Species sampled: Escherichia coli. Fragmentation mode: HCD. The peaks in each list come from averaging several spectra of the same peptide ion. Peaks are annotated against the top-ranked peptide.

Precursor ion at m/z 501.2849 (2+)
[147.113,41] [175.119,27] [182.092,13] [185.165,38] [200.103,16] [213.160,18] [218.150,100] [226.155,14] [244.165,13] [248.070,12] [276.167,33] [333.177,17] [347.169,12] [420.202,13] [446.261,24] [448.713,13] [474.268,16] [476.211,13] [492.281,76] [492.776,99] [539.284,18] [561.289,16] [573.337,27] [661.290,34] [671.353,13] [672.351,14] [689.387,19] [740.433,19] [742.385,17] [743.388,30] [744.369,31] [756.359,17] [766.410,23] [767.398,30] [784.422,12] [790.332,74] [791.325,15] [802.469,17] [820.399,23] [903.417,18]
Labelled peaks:
| m/z | ion |
|---|---|
| 218.150 | y2 |
| 492.776 | precursor-NH3^2 |
| 492.281 | precursor-H2O^2 |
| 147.113 | y1 |
| 767.398 | b7-NH3 |
| 446.261 | y4 |
| 766.410 | b7-H2O |
| 689.387 | y6 |
| 539.284 | b5-NH3 |
| 333.177 | y3 |
| 802.469 | y7 |
| 200.103 | b2 |
| 561.289 | y5 |
| 672.351 | y6-NH3 |
| 182.092 | b2-H2O |
| 784.422 | b7 |
Sequence: QAIKDIN(deam)AK
Chance of being right: 0.99
Other possibilities: none
Modified residues: deamidation on N7 | Elemental formula: C43H76N12O15 | Theoretical neutral mass: 1000.5553 Da | Share of listed intensity explained: 50% | Protein: Leucine-specific-binding protein (livK, P04816) | Species: Escherichia coli